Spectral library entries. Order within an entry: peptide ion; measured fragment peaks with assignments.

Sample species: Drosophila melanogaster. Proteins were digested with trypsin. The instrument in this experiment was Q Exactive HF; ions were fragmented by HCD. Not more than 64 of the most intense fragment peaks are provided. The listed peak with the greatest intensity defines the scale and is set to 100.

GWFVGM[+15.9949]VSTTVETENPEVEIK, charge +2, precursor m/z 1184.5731
<peaks>
[168.065,7]
[205.063,9] <internal-GM[+15.9949]>
[216.114,7] <a2>
[219.149,10]
[244.108,47] <b2>
[274.117,7]
[278.381,6]
[303.478,68]
[304.132,15] <internal-VGM[+15.9949]>
[343.655,7]
[346.157,9]
[371.231,9] <y3-H2O>
[389.238,8] <y3>
[391.177,48] <b3>
[392.186,7]
[455.215,7] <internal-PEVE>
[488.307,13] <y4>
[490.244,9] <b4>
[596.254,7]
[630.313,13]
[666.306,8] <a6>
[694.303,16] <b6>
[714.405,71] <y6>
[729.376,15] <b7-CH4SO>
[765.378,11] <a7>
[775.325,6]
[793.372,18] <b7>
[828.444,24] <y7>
[957.480,12] <y8>
[982.457,7]
[1058.539,29] <y9>
[1169.562,10] <y10-H2O>
[1170.552,12] <y10-NH3>
[1187.581,58] <y10>
[1193.586,9]
[1256.589,11]
[1257.586,12]
[1258.560,8]
[1286.665,29] <y11>
[1287.645,17]
[1305.641,16]
[1387.701,37] <y12>
[1388.680,20]
[1436.555,9]
[1488.756,35] <y13>
[1489.729,15]
[1557.746,10] <y14-H2O>
[1575.779,100] <y14>
[1674.849,35] <y15>
[1675.831,26]
[1757.847,9]
[1814.880,24]
[1821.855,11] <y16>
[1878.914,32] <y17>
</peaks>
Certainty: confident, 99%

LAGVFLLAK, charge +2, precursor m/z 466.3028
<peaks>
[70.062,2]
[70.066,20]
[72.082,9] <Imm-V>
[81.180,2]
[81.185,3]
[81.190,2]
[84.082,5] <Imm-K-NH3>
[86.097,100] <Imm-L/I>
[86.102,2]
[102.056,1]
[110.072,2]
[120.081,10] <Imm-F>
[129.103,8] <y1-H2O>
[130.086,2] <y1-NH3>
[147.113,7] <y1>
[157.134,35] <a2>
[157.148,2]
[164.728,1]
[173.129,3]
[175.087,6]
[175.121,2]
[183.114,2]
[185.129,19] <b2>
[187.108,26]
[199.181,3]
[200.139,1] <y2-H2O>
[201.124,3] <y2-NH3>
[217.571,2]
[218.150,6] <y2>
[228.135,2] <internal-AGV>
[233.165,1] <internal-FL-CO>
[242.151,8] <b3>
[261.160,4] <internal-FL>
[298.142,2]
[302.135,1]
[303.491,6]
[304.165,9] <internal-GVF>
[313.225,4] <y3-H2O>
[318.111,3]
[331.236,9] <y3>
[374.246,2] <y7(2+)>
[375.203,2] <internal-AGVF>
[389.255,3]
[413.184,7]
[417.250,10] <internal-GVFL>
[443.267,2]
[444.319,6] <y4>
[460.292,5] <a5>
[488.286,8] <b5>
[490.232,2]
[502.341,2]
[518.227,3]
[528.207,2]
[530.339,2]
[531.334,2]
[556.352,2]
[573.375,2] <a6>
[591.387,14] <y5>
[599.286,1]
[601.371,3] <b6>
[690.443,2]
[705.380,3]
[747.478,23] <y7>
[818.517,14] <y8>
</peaks>
Certainty: confident, 99%

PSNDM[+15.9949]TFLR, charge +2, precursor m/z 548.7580
<peaks>
[84.081,27]
[86.097,51] <Imm-L/I>
[110.072,32]
[110.679,17]
[120.081,18] <Imm-F>
[123.717,17]
[129.102,37]
[136.076,37]
[147.113,25]
[155.081,17]
[157.097,56] <a2>
[173.092,28]
[175.119,45] <y1>
[185.092,56] <b2>
[303.461,90]
[303.506,60]
[311.042,15]
[479.183,18]
[516.760,20] <prec-CH4SO(2+)>
[536.319,25] <y4>
[584.047,19]
[619.356,50] <y5-CH4SO>
[683.347,23]
[734.387,32] <y6-CH4SO>
[798.382,30] <y6>
[814.156,19]
[848.434,88]
[849.425,25]
[912.428,75] <y7>
[935.461,97] <y8-CH4SO>
[981.433,25]
[999.465,100] <y8>
</peaks>
Certainty: confident, 99%

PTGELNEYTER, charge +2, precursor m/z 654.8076
<peaks>
[92.908,5]
[96.322,7]
[108.738,5]
[110.072,10]
[123.719,7]
[129.103,13]
[130.087,9]
[136.062,12]
[136.075,11] <Imm-Y>
[142.024,8]
[147.113,14]
[164.715,5]
[171.113,34] <a2>
[175.120,12] <y1>
[199.108,21] <b2>
[217.339,14]
[217.364,9]
[232.892,5]
[237.123,14] <internal-YT-CO>
[238.119,11] <b3-H2O>
[247.109,13] <internal-YT-H2O>
[256.130,8] <b3>
[265.120,7] <internal-YT>
[276.155,5]
[288.119,8] <internal-TGE>
[303.479,28]
[304.163,7] <y2>
[385.172,16] <b4>
[405.209,8] <y3>
[438.218,23]
[445.216,5]
[473.736,18]
[510.253,10]
[524.261,21]
[568.272,19] <y4>
[596.791,6]
[597.286,8]
[605.793,64]
[606.399,5]
[623.343,10]
[645.807,7] <prec-H2O(2+)>
[697.315,21] <y5>
[701.323,8]
[738.369,19]
[811.360,45] <y6>
[875.421,20]
[924.445,36] <y7>
[925.429,10]
[935.433,8]
[946.459,19]
[1047.516,9]
[1053.476,10] <y8>
[1064.470,11]
[1110.510,100] <y9>
[1211.560,78] <y10>
[1212.545,22]
[1221.538,8]
</peaks>
Certainty: confident, 99%